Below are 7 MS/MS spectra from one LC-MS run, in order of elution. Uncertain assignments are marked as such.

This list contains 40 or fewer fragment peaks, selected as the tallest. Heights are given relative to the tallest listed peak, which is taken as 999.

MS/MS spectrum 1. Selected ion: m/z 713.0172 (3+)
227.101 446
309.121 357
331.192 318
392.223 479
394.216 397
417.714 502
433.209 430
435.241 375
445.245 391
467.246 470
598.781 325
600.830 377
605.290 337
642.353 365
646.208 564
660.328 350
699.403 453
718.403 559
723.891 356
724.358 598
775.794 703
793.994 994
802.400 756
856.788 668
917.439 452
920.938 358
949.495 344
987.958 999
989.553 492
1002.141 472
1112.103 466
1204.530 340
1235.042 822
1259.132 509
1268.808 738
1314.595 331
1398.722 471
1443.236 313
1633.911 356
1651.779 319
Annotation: 433.21 -> y3 | 660.33 -> y5 | 718.40 -> b4 | 802.40 -> y7 | 917.44 -> y8 | 1204.53 -> y11 | 1314.60 -> y13-H2O
ID: (+304.21)-LDQGSGASAEDAAVQEER 0.90
Chemical formula: C80[13C]7H142N24[15N]2O36
Mass error: +2.0 ppm
Cleavages seen: 6 of 17
Order not shown by the fragments: L1-G4, S5-A7, S8-E10, V14-Q15, E16-R18

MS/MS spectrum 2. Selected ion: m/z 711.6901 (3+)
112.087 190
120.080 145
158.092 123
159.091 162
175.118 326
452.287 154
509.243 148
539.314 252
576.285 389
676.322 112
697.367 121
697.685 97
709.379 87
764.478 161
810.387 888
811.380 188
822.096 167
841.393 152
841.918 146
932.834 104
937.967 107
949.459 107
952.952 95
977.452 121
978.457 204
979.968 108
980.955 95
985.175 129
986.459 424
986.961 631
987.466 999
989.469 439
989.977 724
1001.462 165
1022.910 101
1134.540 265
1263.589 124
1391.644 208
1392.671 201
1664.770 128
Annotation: 112.09 -> imm R-NH3 | 120.08 -> imm F | 158.09 -> y1-NH3 | 159.09 -> imm W | 175.12 -> y1 | 452.29 -> b1 | 509.24 -> y5 | 539.31 -> b2 | 576.29 -> y11^2+ | 676.32 -> y13^2+ | 810.39 -> y8 | 841.39 -> y16^2+ | 949.46 -> y9-NH3 | 979.97 -> b16^2+ | 1134.54 -> y11-NH3 | 1263.59 -> y12-NH3 | 1391.64 -> y14-NH3 | 1664.77 -> y16-NH3
ID: (+304.21)-FSWGAEGQRPGFGYGGR 0.90
Chemical formula: C91[13C]7H138N26[15N]2O26
Mass error: -1.3 ppm
Cleavages seen: 7 of 16
Order not shown by the fragments: W3-G4, A5-E6, G7-R9, P10-F12, G13-G16

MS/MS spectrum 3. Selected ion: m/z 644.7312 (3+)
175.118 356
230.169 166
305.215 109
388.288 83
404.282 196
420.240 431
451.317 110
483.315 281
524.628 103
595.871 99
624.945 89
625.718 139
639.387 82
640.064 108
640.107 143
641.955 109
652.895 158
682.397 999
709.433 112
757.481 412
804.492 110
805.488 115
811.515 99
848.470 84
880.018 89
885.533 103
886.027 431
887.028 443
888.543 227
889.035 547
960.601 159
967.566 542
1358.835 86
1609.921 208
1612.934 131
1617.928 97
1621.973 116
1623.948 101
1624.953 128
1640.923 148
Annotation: 175.12 -> y1 | 305.22 -> whole tag | 420.24 -> b1 | 483.32 -> b3^2+ | 595.87 -> b5^2+ | 652.90 -> b6^2+ | 709.43 -> b7^2+ | 967.57 -> y8
ID: (+304.21)-DLK(+304.21)PQNLLINR 0.99
Chemical formula: C74[13C]14H152N20[15N]4O23
Mass error: -4.9 ppm
Cleavages seen: 6 of 10
Order not shown by the fragments: L2-K3, P4-Q5, L8-N10

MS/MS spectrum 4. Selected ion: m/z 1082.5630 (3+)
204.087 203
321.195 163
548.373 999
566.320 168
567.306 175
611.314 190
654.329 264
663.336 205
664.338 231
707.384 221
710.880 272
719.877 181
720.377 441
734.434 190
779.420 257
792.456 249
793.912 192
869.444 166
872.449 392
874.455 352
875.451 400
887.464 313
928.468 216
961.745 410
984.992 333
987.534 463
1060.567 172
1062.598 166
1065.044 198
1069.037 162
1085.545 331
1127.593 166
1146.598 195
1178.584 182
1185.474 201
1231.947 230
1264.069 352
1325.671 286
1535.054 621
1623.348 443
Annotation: 548.37 -> y2 | 566.32 -> b2 | 611.31 -> b9-NH3^2+ | 654.33 -> b10-H2O^2+ | 663.34 -> b10^2+ | 710.88 -> b11-H2O^2+ | 719.88 -> b11^2+ | 734.43 -> y4 | 874.46 -> b6 | 928.47 -> b14-NH3^2+ | 984.99 -> b15-H2O^2+ | 987.53 -> b7 | 1085.55 -> b17-NH3^2+ | 1146.60 -> y9 | 1325.67 -> b10 | 1623.35 -> precursor^2+
ID: (+304.21)-FNGGGHINHSIFWTNLSPNGGGEPK(+304.21) 0.90
Chemical formula: C134[13C]14H219N37[15N]4O41
Mass error: +0.3 ppm
Cleavages seen: 8 of 24
Order not shown by the fragments: F1-N2, G3-H6, N8-S10, F12-L16, S17-G21, G22-E23, P24-K25

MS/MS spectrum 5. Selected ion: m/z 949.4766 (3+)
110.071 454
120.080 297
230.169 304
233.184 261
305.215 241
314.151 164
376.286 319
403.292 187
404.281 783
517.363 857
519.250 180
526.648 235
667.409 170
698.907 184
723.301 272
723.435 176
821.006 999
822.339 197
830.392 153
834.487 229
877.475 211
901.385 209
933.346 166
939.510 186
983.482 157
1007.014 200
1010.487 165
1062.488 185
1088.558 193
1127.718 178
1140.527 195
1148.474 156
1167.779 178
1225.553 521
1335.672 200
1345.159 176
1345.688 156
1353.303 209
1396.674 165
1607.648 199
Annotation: 110.07 -> imm H | 120.08 -> imm F | 376.29 -> a1 | 404.28 -> b1 | 517.36 -> b2 | 723.44 -> y5 | 1062.49 -> b16^2+ | 1088.56 -> y8
ID: (+304.21)-VIPSFMC(+57.02)QAGDFTNHNGTGGK(+304.21) 0.60

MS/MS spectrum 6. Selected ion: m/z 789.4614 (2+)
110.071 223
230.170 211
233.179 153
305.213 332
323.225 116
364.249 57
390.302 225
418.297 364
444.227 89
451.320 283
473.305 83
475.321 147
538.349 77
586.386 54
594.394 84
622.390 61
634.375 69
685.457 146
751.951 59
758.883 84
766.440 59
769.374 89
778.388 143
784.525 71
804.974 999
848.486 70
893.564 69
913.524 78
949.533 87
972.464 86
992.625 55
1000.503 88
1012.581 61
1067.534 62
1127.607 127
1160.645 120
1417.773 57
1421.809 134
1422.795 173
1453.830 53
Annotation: 305.21 -> whole tag | 390.30 -> a1 | 418.30 -> b1 | 451.32 -> y1 | 475.32 -> b2 | 594.39 -> a3 | 622.39 -> b3 | 766.44 -> b5 | 1012.58 -> b7 | 1127.61 -> b8
ID: (+304.21)-IGFGSFVDK(+304.21) 0.90 / (+304.21)-LGFGSFVDK(+304.21) 0.10
These differ only by I and L, which have the same mass.
Chemical formula: C62[13C]14H118N12[15N]4O19
Mass error: -1.8 ppm
Cleavages seen: 6 of 8
Order not shown by the fragments: G4-S5, F6-V7

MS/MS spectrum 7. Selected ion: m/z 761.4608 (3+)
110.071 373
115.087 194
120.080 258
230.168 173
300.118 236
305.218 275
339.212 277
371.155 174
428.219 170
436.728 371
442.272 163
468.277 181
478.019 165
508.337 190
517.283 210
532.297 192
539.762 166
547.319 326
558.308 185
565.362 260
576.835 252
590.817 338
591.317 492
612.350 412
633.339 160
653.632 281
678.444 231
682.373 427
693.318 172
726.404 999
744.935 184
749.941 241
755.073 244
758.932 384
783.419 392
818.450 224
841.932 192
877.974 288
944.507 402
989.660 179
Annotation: 110.07 -> imm H | 508.34 -> y2 | 565.36 -> y3 | 590.82 -> b8^2+ | 591.32 -> b8^2+ M+1 | 678.44 -> y4 | 744.94 -> b11-NH3^2+ | 818.45 -> b5 | 989.66 -> y7
ID: (+304.21)-IEDGVPQHLVLVLGGK(+304.21) 0.90
Chemical formula: C92[13C]14H178N22[15N]4O28
Mass error: -2.2 ppm
Cleavages seen: 6 of 15
Order not shown by the fragments: I1-V5, P6-H8, V10-V12, G15-K16

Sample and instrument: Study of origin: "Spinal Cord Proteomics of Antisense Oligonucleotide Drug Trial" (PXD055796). Sample from Homo sapiens. Experimental condition: run type: fraction series; material: spinal cord tissue; extract: high-pH reversed-phase peptide fraction; fraction: 23. Digestion was done with trypsin. Which instrument and fragmentation? Orbitrap Astral and HCD.